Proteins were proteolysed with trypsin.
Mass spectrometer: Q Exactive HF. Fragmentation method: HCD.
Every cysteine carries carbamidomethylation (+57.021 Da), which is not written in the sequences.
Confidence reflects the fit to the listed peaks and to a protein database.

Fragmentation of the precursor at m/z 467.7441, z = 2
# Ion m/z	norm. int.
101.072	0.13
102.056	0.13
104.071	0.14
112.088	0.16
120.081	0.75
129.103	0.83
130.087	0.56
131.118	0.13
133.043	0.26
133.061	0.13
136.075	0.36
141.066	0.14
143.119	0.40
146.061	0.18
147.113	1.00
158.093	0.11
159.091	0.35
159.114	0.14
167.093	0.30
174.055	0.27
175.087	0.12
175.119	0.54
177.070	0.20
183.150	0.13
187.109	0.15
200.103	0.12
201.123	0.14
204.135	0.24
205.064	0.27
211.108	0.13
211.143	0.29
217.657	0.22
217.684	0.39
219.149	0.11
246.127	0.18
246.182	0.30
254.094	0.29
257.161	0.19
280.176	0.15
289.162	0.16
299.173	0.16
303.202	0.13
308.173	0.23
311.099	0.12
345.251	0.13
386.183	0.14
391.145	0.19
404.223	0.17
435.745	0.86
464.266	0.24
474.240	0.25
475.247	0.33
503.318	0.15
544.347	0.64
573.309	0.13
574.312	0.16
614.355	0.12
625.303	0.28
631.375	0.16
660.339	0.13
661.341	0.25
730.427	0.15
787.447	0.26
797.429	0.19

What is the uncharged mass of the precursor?
933.474 Da, i.e. (m/z − 1.00728) × 2.

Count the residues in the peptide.
8 residues.

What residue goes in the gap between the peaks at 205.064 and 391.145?
The residue matching the gap of 186.081 is tryptophan (W), residue mass 186.079.

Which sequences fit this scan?
1) M(ox)GWAQVVK	secure

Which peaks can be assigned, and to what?
101.072 Q immonium
129.103 y1-H2O
130.087 y1-NH3
141.066 b2-CH4SO
147.113 y1
159.091 W immonium
177.070 a2
205.064 b2
246.182 y2
299.173 internal-AQV
345.251 y3
386.183 internal-WAQ
391.145 b3
435.745 p-CH4SO^2
544.347 y5
730.427 y6
787.447 y7

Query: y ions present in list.
y1, y2, y3, y5, y6 and y7.